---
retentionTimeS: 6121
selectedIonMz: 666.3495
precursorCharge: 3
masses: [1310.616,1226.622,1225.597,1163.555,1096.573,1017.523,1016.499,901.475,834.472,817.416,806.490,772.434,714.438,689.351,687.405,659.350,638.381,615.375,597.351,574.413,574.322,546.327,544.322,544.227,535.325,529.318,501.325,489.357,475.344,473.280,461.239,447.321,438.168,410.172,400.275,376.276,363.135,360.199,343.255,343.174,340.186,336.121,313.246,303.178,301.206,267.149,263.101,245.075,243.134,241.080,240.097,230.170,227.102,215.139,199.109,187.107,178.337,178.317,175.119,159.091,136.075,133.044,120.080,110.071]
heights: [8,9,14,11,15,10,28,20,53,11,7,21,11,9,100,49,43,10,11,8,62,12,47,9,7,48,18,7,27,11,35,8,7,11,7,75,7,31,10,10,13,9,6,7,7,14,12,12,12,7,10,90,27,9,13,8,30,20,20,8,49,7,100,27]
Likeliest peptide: (+229.16)-AC(+57.02)LIFFDEIDAIGGAR
Reliability: 99%
Calculated mass: 1996.0291 Da | Mass error: -1.2 ppm | Matched intensity: 58% | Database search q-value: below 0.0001 | Measured neutral mass: 1996.027 Da
Matched peaks:
mz,ion
175.119,y1 +R
303.178,y3 +GA
360.199,y4 +G
473.280,y5 +I
544.322,y6 +A
659.350,y7 +D
772.434,y8 +I
901.475,y9 +E
1016.499,y10 +D
1163.555,y11 +F
1310.616,y12 +F
301.206,b1 +(+229.16)-A
461.239,b2 +C(+57.02)
574.322,b3 +L
687.405,b4 +I
834.472,b5 +F
1096.573,b7 +FD
1225.597,b8 +E
343.174,y4-NH3
546.327,a3
215.139,int(EI-CO)
243.134,int(EI)
245.075,int(DE)
263.101,int(FD)
410.172,int(FFD)
120.080,imm F
133.044,imm C(cam)
230.170,tag ion

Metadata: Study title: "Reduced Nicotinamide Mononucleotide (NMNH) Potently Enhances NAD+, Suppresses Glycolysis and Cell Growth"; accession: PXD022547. Sample from Homo sapiens. Sample details: material: cultured cells. Peptides were generated by digestion with trypsin. MS2 spectra: HCD, acquired on Orbitrap Fusion Lumos.